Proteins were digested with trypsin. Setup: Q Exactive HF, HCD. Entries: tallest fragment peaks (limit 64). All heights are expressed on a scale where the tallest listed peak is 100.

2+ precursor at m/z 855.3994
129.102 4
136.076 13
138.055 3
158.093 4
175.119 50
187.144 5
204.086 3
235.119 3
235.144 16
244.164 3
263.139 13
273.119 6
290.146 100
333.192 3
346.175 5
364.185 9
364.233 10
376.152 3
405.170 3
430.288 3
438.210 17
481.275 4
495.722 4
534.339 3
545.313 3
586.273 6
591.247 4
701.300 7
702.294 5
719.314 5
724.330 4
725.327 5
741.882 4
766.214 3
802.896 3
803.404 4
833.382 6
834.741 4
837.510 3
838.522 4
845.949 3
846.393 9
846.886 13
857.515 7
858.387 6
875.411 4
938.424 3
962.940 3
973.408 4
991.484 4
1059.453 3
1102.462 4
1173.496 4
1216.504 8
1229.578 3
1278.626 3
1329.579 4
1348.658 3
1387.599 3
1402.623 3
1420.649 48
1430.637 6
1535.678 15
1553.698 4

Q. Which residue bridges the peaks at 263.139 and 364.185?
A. The separation is 101.046, consistent with threonine (T) at residue mass 101.048.

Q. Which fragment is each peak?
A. 175.119 -> y1 | 290.146 -> y2 | 405.170 -> y3 | 591.247 -> y4 | 719.314 -> y5 | 875.411 -> y6 | 438.210 -> y6(2+) | 495.722 -> y7(2+) | 724.330 -> y11(2+) | 263.139 -> b2 | 364.185 -> b3 | 991.484 -> b8 | 1420.649 -> b11 | 1535.678 -> b12 | 158.093 -> y1-NH3 | 273.119 -> y2-NH3 | 701.300 -> y5-H2O | 858.387 -> y6-NH3 | 973.408 -> y7-NH3 | 1102.462 -> y8-NH3 | 1216.504 -> y9-NH3 | 1329.579 -> y10-NH3 | 1430.637 -> y11-NH3 | 346.175 -> b3-H2O | 1402.623 -> b11-H2O | 235.144 -> a2 | 846.393 -> p-H2O(2+) | 846.886 -> p-NH3(2+) | 586.273 -> internal DRQW | 136.076 -> Y immonium

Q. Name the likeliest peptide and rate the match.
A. VYTLNEDRQWDDR (confidence 99%)

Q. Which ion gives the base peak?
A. m/z: 290.146 | Ion: y2 | Description: the last 2 residues (DR), charge 1+